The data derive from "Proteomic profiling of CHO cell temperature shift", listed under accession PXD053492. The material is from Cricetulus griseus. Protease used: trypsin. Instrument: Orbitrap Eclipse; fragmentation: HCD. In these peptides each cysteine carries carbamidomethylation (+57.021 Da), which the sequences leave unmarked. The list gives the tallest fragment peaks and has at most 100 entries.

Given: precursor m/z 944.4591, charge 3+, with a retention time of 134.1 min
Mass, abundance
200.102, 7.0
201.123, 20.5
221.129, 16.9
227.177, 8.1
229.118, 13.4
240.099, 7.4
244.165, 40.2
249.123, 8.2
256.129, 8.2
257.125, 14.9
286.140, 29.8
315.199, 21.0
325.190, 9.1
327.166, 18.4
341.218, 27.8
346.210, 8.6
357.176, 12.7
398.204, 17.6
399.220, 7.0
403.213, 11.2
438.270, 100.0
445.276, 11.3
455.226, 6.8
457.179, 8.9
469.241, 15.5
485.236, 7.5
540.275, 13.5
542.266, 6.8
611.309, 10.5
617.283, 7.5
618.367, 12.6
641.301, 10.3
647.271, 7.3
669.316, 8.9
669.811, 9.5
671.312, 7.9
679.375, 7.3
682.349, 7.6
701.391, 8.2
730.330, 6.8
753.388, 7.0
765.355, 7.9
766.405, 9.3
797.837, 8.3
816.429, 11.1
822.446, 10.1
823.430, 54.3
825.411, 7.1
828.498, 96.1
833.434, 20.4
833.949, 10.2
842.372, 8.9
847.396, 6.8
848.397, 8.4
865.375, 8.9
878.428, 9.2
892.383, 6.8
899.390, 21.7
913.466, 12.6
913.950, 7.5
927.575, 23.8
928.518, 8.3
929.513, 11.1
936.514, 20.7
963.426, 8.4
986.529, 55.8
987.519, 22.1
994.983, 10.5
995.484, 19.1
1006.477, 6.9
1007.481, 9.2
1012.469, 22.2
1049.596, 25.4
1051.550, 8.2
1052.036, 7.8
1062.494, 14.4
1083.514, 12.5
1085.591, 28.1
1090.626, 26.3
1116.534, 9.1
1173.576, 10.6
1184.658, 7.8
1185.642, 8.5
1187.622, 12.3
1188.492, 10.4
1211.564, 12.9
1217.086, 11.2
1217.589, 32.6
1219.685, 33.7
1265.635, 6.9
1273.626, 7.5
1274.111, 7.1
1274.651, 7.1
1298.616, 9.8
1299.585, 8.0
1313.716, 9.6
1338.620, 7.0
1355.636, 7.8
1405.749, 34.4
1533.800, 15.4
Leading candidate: DGHFALEELAQSGYEVVGLDWTVAPK (firm, 99%)
PTMs: none; Precursor mass error: -9.1 ppm; Matched intensity: 25%; Cleavages seen: 17 of 25; Source protein: Uroporphyrinogen decarboxylase (Urod, G3GYQ9); Location: 264-289; Organism: Cricetulus griseus; Neutral mass: 2830.355 Da; Residues whose order the peaks leave open: D1-F4, A5-L6, W21-V23, P25-K26
Labelled peaks:
244.17	y_2
286.14	internal GLD
315.20	y_3
457.18	b_4
542.27	b_10++
641.30	b_6
669.32	b_13-H2O++
669.81	b_13-NH3++
701.39	y_6
816.43	y_7
865.38	b_16-NH3++
899.39	b_8
929.51	y_8
986.53	y_9
1012.47	b_9
1083.51	b_10
1085.59	y_10
1184.66	y_11
1211.56	b_11
1298.62	b_12
1313.72	y_12
1338.62	b_13-NH3
1355.64	b_13
1533.80	y_14